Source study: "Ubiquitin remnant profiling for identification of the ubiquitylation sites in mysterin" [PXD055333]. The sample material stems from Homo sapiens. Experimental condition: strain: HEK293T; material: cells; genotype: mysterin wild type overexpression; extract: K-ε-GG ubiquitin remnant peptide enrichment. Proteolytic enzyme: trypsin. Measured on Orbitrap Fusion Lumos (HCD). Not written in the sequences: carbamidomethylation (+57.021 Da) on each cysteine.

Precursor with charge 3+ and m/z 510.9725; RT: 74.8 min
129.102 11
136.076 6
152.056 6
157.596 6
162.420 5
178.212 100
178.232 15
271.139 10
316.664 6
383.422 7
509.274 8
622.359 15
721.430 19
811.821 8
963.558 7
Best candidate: AQGVVLK(gg)VLTNFK - highly likely
Calculated monoisotopic mass: 1529.8930 Da
Intensity explained: 26%
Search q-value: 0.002
Source protein: Actin-related protein 2/3 complex subunit 5-like protein (ARPC5L, Q9BPX5)
Residues: 77-89
Neutral mass: 1529.896 Da
Order taken from the database: A1-L6, T10-K13
Matched peaks:
ion	m/z
y_4	509.274
y_5	622.359
y_6	721.430
y_7	963.558
y_1-H2O	129.102